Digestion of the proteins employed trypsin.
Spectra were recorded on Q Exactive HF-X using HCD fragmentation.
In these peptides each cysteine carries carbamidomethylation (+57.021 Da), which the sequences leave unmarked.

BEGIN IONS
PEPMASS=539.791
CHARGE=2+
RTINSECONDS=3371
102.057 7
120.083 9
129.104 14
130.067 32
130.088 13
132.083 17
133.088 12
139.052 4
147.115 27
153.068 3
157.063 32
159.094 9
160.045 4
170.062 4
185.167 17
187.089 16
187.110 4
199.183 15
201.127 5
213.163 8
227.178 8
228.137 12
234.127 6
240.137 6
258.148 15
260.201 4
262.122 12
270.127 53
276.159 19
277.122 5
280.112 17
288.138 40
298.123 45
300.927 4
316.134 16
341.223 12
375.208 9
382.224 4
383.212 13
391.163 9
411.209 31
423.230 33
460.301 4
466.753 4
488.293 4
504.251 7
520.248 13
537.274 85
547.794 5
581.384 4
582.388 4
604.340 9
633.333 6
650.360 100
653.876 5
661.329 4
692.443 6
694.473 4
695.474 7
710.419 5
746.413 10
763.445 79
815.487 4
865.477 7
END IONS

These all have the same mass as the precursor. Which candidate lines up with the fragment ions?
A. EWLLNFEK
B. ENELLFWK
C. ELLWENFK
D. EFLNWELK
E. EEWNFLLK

A
Matched b and y fragment ions: 8 for A, 1 for B, 2 for C, 4 for D and 2 for E.

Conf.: 0.99
Peak annotations: 102.06 [a1], 120.08 [imm. F], 129.10 [y1-H2O], 130.09 [y1-NH3], 147.12 [y1], 159.09 [imm. W], 199.18 [internal LL-CO], 227.18 [internal LL], 228.14 [internal LN], 234.13 [internal NF-CO], 258.15 [y2-H2O], 262.12 [internal NF], 276.16 [y2], 277.12 [internal FE], 288.14 [a2], 298.12 [b2-H2O], 316.13 [b2], 341.22 [internal LLN], 375.21 [internal LNF], 382.22 [y6++], 411.21 [b3-H2O], 423.23 [y3], 466.75 [y7-NH3++], 488.29 [internal LLNF], 504.25 [internal LNFE], 520.25 [y4-NH3], 537.27 [y4], 633.33 [y5-NH3], 650.36 [y5], 746.41 [y6-NH3], 763.45 [y6]